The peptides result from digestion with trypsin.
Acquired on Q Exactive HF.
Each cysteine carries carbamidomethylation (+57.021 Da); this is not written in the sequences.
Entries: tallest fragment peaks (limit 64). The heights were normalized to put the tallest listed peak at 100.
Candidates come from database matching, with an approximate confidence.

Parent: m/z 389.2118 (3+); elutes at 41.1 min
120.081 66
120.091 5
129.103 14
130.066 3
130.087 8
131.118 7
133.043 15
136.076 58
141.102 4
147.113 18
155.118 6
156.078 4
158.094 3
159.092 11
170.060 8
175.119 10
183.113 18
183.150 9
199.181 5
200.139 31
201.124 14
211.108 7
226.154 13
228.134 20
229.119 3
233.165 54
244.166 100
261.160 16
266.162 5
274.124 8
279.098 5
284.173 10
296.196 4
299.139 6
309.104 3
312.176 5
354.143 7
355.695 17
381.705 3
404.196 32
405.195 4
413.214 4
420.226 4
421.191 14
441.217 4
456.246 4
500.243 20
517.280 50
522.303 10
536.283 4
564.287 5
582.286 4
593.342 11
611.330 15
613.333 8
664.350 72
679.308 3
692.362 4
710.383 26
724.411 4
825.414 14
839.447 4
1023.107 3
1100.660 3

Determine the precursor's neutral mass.
Using (m/z − 1.00728) × 3, the mass is 1164.614 Da.

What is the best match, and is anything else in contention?
LNIDPLSEHK (confidence 99%)

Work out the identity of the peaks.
[(147.113, "y1+ +K"), (284.173, "y2+ +H"), (413.214, "y3+ +E"), (500.243, "y4+ +S"), (613.333, "y5+ +L"), (710.383, "y6+ +P"), (355.695, "y6++"), (825.414, "y7+ +D"), (228.134, "b2+ +LN"), (456.246, "b4+ +ID"), (129.103, "y1-H2O+"), (130.087, "y1-NH3+"), (266.162, "y2-H2O+"), (211.108, "b2-NH3+"), (200.139, "a2+"), (354.143, "internal-SEH")]

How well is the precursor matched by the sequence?
Calc. m/z 389.2119, error -0.3 ppm.

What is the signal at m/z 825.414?
m/z 825.414 = y7+; the last 7 residues (DPLSEHK), charge 1+.

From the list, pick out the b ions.
b2 and b4.